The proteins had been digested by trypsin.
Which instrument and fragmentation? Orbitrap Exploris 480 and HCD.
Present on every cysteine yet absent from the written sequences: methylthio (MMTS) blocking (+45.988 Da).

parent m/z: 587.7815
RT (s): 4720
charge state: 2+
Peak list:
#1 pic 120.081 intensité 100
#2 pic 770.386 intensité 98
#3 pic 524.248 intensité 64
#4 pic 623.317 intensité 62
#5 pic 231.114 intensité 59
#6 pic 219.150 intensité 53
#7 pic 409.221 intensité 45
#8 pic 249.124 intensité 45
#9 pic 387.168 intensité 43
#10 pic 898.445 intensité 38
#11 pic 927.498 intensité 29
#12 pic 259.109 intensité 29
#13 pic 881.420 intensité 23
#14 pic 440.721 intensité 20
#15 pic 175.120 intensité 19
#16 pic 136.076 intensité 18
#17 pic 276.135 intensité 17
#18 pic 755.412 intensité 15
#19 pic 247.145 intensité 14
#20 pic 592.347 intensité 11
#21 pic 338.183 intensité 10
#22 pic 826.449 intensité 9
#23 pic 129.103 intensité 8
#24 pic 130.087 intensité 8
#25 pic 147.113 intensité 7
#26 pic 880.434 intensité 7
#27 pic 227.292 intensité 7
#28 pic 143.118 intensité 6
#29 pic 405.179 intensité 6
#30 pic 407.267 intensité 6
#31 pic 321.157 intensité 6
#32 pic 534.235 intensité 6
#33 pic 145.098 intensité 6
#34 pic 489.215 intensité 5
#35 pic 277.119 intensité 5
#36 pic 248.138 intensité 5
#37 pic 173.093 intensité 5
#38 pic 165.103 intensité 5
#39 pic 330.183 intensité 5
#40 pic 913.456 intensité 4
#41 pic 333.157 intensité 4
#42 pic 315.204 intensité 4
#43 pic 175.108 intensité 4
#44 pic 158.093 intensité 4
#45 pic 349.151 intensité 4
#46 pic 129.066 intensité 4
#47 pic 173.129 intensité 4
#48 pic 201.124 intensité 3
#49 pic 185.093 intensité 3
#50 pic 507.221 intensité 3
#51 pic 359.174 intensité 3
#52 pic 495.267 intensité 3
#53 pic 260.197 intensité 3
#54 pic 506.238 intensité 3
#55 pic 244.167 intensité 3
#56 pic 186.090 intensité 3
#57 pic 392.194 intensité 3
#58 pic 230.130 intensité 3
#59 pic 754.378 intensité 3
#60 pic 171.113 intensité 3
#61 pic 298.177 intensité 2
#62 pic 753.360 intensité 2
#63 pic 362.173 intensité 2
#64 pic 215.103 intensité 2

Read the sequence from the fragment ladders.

Given a precursor m/z of 587.7815 and a charge of 2+, the neutral mass equals 1173.548 Da.

From a start of water plus a proton (19.018), the y ions read from the C-terminal end:
y1 175.120: +156.102 = R
y2 338.183: +163.063 = Y
y3 409.221: +71.038 = A
y4 524.248: +115.027 = D
y5 623.317: +99.069 = V
y6 770.386: +147.069 = F
y7 898.445: +128.059 = Q
What remains between the final y ion and the whole peptide (MH+)? 276.11 = possibly E + F (order not shown)

Start at 1.007 (a proton) and follow the b series from the N-terminus:
b2 277.119: +276.112 = possibly E + F (order not shown)
b3 405.179: +128.060 = Q

Result: [276.112]QFVDAYR, incomplete where a mass is shown.

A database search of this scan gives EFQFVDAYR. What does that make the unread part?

276.112: EF, 276.111 by calculation
Calculated mass 1173.545 Da; observed 1173.548 Da.

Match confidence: very high
Fragment ions: 175.120 y1+, 338.183 y2+, 409.221 y3+, 524.248 y4+, 623.317 y5+, 770.386 y6+, 898.445 y7+, 277.119 b2+, 405.179 b3+, 158.093 y1-NH3+, 321.157 y2-NH3+, 392.194 y3-NH3+, 506.238 y4-H2O+, 507.221 y4-NH3+, 753.360 y6-NH3+, 880.434 y7-H2O+, 881.420 y7-NH3+, 440.721 y7-H2O++, 259.109 b2-H2O+, 387.168 b3-H2O+, 534.235 b4-H2O+, 249.124 a2+, 215.103 internal VD, 219.150 internal FV-CO, 247.145 internal FV, 248.138 internal FQ-CO, 276.135 internal FQ, 362.173 internal FVD, 120.081 Imm-F, 136.076 Imm-Y